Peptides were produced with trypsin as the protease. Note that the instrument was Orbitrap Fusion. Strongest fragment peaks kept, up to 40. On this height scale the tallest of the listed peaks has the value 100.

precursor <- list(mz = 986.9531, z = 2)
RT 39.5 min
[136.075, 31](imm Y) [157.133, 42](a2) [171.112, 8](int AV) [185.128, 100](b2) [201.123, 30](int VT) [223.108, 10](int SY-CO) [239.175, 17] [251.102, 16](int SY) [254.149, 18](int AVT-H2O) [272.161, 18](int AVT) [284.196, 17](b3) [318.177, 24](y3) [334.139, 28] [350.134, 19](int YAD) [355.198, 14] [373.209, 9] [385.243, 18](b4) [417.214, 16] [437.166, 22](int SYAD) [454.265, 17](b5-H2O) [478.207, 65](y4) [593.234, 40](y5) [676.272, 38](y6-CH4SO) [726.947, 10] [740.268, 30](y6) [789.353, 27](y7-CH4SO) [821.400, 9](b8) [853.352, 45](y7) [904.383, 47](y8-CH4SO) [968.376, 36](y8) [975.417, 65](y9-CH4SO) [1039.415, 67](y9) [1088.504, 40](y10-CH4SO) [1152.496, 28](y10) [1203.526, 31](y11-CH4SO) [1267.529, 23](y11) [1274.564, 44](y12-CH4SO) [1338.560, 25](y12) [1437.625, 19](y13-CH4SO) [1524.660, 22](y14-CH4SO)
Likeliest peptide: LAVTSYADIADLM(ox)DC(cam)GNK
Match confidence: very high
Chemical formula: C82H133N21O31S2 | Calculated monoisotopic mass: 1971.8918 Da | Mass error: -0.1 ppm | Explained intensity: 92% | Species: Homo sapiens | Measured neutral mass: 1971.892 Da | Order not shown by the fragments: L1-A2, S5-Y6, G16-K18